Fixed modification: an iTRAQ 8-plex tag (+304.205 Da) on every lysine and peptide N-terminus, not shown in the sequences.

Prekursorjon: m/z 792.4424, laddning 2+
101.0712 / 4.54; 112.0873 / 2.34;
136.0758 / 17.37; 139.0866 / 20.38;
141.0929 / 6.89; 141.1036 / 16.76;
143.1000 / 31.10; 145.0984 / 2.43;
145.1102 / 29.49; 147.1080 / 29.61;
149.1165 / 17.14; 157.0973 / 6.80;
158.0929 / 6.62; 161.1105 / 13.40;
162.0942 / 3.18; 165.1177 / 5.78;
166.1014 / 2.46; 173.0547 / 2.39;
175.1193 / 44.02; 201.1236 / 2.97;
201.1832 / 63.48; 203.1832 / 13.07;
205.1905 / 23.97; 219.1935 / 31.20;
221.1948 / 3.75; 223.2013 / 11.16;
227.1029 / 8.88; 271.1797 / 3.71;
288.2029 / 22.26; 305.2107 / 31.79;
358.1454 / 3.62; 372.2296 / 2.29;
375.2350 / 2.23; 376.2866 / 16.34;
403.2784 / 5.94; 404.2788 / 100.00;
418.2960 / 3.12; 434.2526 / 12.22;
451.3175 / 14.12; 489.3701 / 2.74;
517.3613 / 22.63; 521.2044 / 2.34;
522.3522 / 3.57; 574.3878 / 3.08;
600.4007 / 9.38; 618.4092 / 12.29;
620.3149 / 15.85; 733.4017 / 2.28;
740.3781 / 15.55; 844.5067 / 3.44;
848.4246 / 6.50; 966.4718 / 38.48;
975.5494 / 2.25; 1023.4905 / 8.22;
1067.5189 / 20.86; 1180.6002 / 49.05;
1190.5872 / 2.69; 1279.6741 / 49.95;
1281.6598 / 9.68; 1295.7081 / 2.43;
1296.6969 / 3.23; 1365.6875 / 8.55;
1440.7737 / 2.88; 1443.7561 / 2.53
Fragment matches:
- 175.1193: y1
- 288.2029: y2
- 375.2350: y3
- 740.3781: y6
- 966.4718: y8
- 1067.5189: y9
- 1180.6002: y10
- 404.2788: b1
- 517.3613: b2
- 618.4092: b3
- 844.5067: b5
- 975.5494: b6
- 1296.6969: b9
- 158.0929: y1-NH3
- 271.1797: y2-NH3
- 600.4007: b3-H2O
- 376.2866: a1
- 489.3701: a2
- 201.1236: internal SL
- 227.1029: internal PE
- 358.1454: internal PEM
- 521.2044: internal PEMY
- 112.0873: Imm-R-NH3
- 136.0758: Imm-Y
- 305.2107: intact tag
Top candidate: VLTPEMYASLR
Confidence: 99%
PTMs: only the fixed ones
Theoretical neutral mass: 1582.8696 Da
Mass error: +0.4 ppm
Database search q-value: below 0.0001
Protein's organism: Acanthochromis polyacanthus
Observed mass: 1582.870 Da
Residues the ladder does not order: P4-E5, Y7-A8

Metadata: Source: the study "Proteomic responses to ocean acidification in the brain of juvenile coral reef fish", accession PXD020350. The specimen is from Acanthochromis polyacanthus. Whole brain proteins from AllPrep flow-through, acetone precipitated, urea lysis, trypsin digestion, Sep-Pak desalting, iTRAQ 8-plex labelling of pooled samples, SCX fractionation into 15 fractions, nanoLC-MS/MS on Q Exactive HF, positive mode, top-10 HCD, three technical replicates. Experimental condition: material: whole brain; time: juvenile, 5 weeks old; extract: protein, tryptic peptides, SCX fractionated; mixed channels: control and elevated CO2 (short-term, long-term, inter-generational) for sensitive and tolerant parental phenotypes. Protein digestion was performed with trypsin. Acquisition instrument: Q Exactive HF.